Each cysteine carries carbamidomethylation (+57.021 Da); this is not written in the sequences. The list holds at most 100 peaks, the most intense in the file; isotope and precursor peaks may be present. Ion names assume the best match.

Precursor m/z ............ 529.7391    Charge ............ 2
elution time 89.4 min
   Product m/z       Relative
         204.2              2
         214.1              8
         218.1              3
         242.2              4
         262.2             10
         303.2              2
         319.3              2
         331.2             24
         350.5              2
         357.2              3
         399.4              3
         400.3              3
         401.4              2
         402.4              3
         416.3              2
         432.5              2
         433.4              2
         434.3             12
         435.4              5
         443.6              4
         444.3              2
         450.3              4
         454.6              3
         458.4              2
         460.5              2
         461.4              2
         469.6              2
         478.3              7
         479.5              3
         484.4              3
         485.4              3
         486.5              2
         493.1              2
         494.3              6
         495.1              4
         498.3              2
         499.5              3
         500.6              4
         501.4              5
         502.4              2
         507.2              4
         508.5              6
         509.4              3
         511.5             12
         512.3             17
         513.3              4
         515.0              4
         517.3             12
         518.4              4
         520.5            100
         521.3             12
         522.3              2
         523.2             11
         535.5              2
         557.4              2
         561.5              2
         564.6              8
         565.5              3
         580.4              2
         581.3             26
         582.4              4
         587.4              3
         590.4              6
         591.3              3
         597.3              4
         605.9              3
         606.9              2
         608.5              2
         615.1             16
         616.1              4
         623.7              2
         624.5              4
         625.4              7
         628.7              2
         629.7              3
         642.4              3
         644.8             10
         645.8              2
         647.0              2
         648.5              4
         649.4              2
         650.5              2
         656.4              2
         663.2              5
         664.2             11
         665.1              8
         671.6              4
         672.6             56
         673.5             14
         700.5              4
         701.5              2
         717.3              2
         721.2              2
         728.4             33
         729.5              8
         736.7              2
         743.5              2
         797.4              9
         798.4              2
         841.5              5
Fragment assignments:
m/z 262.2: y_2 +SR
m/z 434.3: y_4 +GD
m/z 581.3: y_5 +F
m/z 728.4: y_6 +F
m/z 841.5: y_7 +L
m/z 218.1: b_2 +CG
m/z 331.2: b_3 +L
m/z 478.3: b_4 +F
m/z 625.4: b_5 +F
m/z 797.4: b_7 +GD
m/z 416.3: y_4-H2O
m/z 303.2: a_3
m/z 520.5: precursor-H2O^2+
m/z 479.5: b_4 isotope
m/z 582.4: y_5 isotope
m/z 729.5: y_6 isotope
m/z 798.4: b_7 isotope
Assignment: CGLFFGDSR - probable
Calculated monoisotopic mass: 1057.4651 Da; Matched intensity: 39%; Bond coverage: 5 of 8; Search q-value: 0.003; Order not shown by the fragments: C1-G2, G6-D7, S8-R9

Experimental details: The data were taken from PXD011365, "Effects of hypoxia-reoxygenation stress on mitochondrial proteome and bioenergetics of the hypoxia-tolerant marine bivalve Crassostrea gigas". The biological source of the sample is Magallana gigas. Sample conditions: material: gill mitochondria; extract: phosphoprotein-enriched mitochondrial proteins. Enzyme: trypsin. Peptide fragmentation: CID. Fragment m/z values are accurate only to about 0.5.